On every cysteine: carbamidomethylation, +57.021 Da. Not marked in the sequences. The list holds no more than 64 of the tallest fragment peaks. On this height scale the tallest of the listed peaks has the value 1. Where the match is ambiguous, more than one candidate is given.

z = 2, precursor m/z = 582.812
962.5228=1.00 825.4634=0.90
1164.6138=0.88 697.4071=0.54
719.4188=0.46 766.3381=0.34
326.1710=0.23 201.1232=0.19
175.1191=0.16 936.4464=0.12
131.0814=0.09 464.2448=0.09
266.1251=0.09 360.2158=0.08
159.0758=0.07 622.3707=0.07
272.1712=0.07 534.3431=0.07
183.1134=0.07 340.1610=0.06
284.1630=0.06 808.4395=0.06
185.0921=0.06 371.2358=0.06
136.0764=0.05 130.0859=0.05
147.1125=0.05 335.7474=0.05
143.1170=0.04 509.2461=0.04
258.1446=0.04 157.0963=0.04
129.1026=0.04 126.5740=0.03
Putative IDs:
#1 TTHQYLFVR: firm, 99%
Molecular formula: C54H81N15O14 | Intensity explained: 62% | Backbone bonds with an ion: 5 of 8 | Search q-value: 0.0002 | Measured neutral mass: 1163.609 Da | Stretches of unproven order: L6-V8
Annotation:
175.1191  y(1)
534.3431  y(4)
697.4071  y(5)
825.4634  y(6)
962.5228  y(7)
340.1610  b(3)
808.4395  y(6)-NH3
185.0921  b(2)-H2O
1164.6138  prec
266.1251  internal-HQ
136.0764  immonium Y

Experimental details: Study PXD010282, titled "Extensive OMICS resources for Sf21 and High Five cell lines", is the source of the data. The study's record names Spodoptera frugiperda and Trichoplusia ni. Experimental condition: strain: High Five; material: cells; extract: tryptic peptides, high pH reversed-phase prefractionated; method: MaxQuant Andromeda peak list, HCD FTMS. The peptides come from proteins digested with trypsin. Where isotope peaks gave a fragment's charge, it was converted to its singly charged m/z.